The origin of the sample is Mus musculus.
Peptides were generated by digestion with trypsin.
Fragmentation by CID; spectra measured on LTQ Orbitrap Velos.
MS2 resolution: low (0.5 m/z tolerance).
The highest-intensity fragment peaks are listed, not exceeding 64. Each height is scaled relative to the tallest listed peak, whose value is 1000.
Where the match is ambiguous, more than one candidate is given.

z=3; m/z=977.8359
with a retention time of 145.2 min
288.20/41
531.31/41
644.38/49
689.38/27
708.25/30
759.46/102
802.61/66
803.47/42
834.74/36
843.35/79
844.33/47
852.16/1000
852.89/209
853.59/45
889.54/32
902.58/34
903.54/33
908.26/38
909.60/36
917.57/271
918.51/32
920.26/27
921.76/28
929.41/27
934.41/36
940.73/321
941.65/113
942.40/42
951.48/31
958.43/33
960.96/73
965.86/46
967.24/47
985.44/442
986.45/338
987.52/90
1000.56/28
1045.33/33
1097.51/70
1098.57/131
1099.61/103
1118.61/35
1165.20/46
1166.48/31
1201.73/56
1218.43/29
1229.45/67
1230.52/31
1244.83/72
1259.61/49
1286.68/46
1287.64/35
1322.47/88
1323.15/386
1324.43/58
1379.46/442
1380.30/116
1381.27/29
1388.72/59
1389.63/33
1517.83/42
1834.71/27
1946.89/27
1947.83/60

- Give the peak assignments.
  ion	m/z
y2+	288.20
y5+	531.31
y6+	644.38
y7+	759.46
y9+	985.44
y10+	1098.57
y11+	1229.45
y12+	1286.68
b4+	689.38
b5+	802.61
b6+	889.54
b9+	1259.61
b10+	1388.72
b11+	1517.83
b13++	852.16
b14++	917.57
b15+	1946.89
b20++	1244.83
b22++	1322.47
b23++	1379.46
b5+ 13C	803.47
y9+ 13C	986.45
y11+ 13C	1230.52
b10+ 13C	1389.63

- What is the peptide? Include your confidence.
  [+229.1629]-QLFALSC[+125.0477]AAEEQGMLPEDLSGVIR (confidence 99%)

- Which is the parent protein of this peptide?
  Guanine nucleotide-binding protein G(i) subunit alpha-2 (Gnai2, P08752), residues 106 to 129.

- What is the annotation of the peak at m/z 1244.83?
  The ion observed at m/z 1244.83 is b20++. It represents the first 20 residues (QLFALSCAAEEQGMLPEDLS), charge 2+.